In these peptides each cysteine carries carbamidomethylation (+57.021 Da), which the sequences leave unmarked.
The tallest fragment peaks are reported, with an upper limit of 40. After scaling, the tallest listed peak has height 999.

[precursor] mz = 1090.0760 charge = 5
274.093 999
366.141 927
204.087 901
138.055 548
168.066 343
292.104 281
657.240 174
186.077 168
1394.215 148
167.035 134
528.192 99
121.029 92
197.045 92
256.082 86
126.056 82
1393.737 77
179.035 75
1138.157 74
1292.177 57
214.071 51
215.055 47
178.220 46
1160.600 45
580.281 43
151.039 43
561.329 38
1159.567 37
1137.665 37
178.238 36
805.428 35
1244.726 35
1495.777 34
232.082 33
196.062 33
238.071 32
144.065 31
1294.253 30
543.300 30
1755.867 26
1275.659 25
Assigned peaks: nothing assigned
Interpretation: unassigned
Neutral mass: 5445.344 Da

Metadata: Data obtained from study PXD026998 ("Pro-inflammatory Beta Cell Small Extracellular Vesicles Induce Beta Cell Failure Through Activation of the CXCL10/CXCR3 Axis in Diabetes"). Source organism: Mus musculus. The sample: strain: MIN6; material: small extracellular vesicles from beta cells; treatment: pro-inflammatory cytokines. The proteins had been digested by trypsin. Which instrument and fragmentation? Orbitrap Fusion Lumos and HCD.